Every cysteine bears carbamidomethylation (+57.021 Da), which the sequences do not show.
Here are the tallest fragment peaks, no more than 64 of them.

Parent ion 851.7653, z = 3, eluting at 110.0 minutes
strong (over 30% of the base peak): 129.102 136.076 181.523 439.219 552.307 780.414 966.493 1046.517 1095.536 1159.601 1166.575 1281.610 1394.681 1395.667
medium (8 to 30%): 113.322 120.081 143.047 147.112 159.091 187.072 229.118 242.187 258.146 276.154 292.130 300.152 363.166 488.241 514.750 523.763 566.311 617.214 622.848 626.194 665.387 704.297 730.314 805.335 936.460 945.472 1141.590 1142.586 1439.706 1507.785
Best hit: LKTPDEYQAIIDAEWDIIYEK
Posterior probability: 99%
Alternative assignments: none
Calculated monoisotopic mass: 2552.2686 Da | Precursor error: +2.1 ppm | Protein match: T-complex protein 1 subunit eta (TGME49_297500, S8FBF9) | Protein positions: 259-279 | Taxon: Toxoplasma gondii | Neutral mass: 2552.274 Da
Fragment assignments: 147.11 = y1 +K, 276.15 = y2 +E, 439.22 = y3 +Y, 552.31 = y4 +I, 665.39 = y5 +I, 780.41 = y6 +D, 966.49 = y7 +W, 1095.54 = y8 +E, 1166.58 = y9 +A, 1281.61 = y10 +D, 1394.68 = y11 +I, 242.19 = b2 +LK, 488.24 = b8 2+, 1046.52 = b9 +A, 523.76 = b9 2+, 1159.60 = b10 +I, 129.10 = y1-H2O, 258.15 = y2-H2O, 1141.59 = b10-H2O, 187.07 = int. DA, 229.12 = int. ID, 292.13 = int. YQ, 363.17 = int. YQA, 136.08 = immonium Y, 159.09 = immonium W, 1142.59 = b10-H2O isotope

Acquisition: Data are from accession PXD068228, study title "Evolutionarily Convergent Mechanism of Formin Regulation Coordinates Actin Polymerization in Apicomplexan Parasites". Sample species: Toxoplasma gondii ME49. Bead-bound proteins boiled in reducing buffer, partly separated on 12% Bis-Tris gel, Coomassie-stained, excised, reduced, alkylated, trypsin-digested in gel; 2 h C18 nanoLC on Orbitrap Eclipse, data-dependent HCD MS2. Experimental condition: strain: ME49; extract: in-gel tryptic digest. Proteolysis: trypsin. For these measurements the instrument was Orbitrap Eclipse.